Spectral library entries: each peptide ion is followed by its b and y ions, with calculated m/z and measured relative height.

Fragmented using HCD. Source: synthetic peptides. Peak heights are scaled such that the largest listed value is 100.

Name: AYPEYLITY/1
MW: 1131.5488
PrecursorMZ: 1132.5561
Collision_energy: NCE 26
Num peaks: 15
182.081 1 y1
235.108 2 b2
283.129 6 y2
332.160 2 b3
396.213 3 y3
461.203 16 b4
509.297 3 y4
624.266 32 b5
672.360 5 y5
737.350 100 b6
801.403 1 y6
850.435 45 b7
898.456 30 y7
951.482 13 b8
1061.519 1 y8

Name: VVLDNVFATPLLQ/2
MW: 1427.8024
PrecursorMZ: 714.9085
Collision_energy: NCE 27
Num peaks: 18
147.076 100 y1
199.144 14 b2
260.160 62 y2
312.228 2 b3
373.245 2 y3
427.255 3 b4
470.297 77 y4
541.298 14 b5
571.345 24 y5
640.366 21 b6
642.382 3 y6
787.435 6 b7
789.451 12 y7
858.472 9 b8
959.520 20 b9
1056.572 3 b10
1169.656 14 b11
1282.741 5 b12

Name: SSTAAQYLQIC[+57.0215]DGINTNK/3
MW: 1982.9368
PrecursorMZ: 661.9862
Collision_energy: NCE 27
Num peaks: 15
147.113 34 y1
175.071 15 b2
261.156 12 y2
461.208 20 y8^2
476.246 35 y4
517.750 24 y9^2
546.252 14 b6
589.330 10 y5
646.352 26 y6
709.315 24 b7
761.379 55 y7
822.399 11 b8
921.409 100 y8
950.458 19 b9
1034.494 52 y9

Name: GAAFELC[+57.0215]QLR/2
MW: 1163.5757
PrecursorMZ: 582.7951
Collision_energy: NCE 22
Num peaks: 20
129.066 11 b2
175.119 19 y1
200.103 38 b3
288.203 12 y2
347.171 20 b4
409.713 5 y6^2
416.262 17 y3
476.214 22 b5
483.247 66 y7^2
518.766 48 y8^2
554.284 3 y9^2
576.292 72 y4
589.298 23 b6
689.376 83 y5
749.329 8 b7
818.419 100 y6
877.387 6 b8
965.487 44 y7
990.471 10 b9
1036.524 11 y8

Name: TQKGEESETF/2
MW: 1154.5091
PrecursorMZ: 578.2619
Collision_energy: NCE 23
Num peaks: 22
166.086 52 y1
230.114 25 b2
267.134 86 y2
358.208 5 b3
380.677 2 b7^2
396.177 4 y3
415.230 1 b4
445.199 23 b8^2
463.709 1 y8^2
483.209 7 y4
495.722 100 b9^2
527.738 3 y9^2
544.273 11 b5
612.251 4 y5
673.315 18 b6
741.294 1 y6
760.347 8 b7
798.315 3 y7
889.390 57 b8
926.410 19 y8
990.437 32 b9
1054.469 1 y9